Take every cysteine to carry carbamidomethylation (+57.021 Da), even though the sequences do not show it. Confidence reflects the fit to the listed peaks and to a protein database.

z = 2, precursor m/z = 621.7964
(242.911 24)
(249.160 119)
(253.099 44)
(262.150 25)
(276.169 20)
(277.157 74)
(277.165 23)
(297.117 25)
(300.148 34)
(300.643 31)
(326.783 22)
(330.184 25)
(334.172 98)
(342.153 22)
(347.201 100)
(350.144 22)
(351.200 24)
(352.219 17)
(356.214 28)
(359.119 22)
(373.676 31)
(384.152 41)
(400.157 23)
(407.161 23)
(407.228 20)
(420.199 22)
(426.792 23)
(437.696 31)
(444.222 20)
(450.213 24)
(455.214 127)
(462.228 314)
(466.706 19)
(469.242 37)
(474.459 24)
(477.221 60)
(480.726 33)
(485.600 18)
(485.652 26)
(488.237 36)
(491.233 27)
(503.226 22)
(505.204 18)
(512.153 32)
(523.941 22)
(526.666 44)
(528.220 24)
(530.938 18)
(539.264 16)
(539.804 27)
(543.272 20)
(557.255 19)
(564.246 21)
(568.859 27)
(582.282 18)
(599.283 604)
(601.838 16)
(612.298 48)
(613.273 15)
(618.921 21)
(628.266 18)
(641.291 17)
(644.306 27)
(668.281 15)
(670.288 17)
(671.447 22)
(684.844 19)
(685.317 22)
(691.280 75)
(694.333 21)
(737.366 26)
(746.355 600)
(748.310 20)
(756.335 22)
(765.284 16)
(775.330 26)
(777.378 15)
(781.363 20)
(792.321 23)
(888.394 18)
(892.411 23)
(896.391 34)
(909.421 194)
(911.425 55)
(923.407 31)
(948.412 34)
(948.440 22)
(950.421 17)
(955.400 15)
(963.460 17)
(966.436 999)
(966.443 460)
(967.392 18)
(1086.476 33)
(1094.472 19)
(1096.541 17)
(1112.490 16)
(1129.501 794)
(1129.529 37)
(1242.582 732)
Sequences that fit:
- LYGYFHDATR (99%)
Modified residues: none; Elemental formula: C58H79N15O16; Calculated mass: 1241.5829 Da; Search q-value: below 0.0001; Species: Bos taurus; Observed mass: 1241.578 Da
Peaks accounted for: 249.16 (a2); 276.17 (y2); 277.16 (b2); 300.15 (y5^2); 334.17 (b3); 347.20 (y3); 373.68 (y6^2); 384.15 (int YGY); 400.16 (int FHD); 444.22 (y4-18); 455.21 (y7^2); 462.23 (y4); 599.28 (y5); 644.31 (b5); 746.36 (y6); 781.36 (b6); 896.39 (b7); 909.42 (y7); 948.44 (y8-18); 966.44 (y8); 1112.49 (y9-17); 1129.50 (y9); 1242.58 (parent)

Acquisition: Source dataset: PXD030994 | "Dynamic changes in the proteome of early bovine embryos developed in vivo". Sample origin: Bos taurus. The proteins underwent trypsin digestion. Which instrument? timsTOF Pro.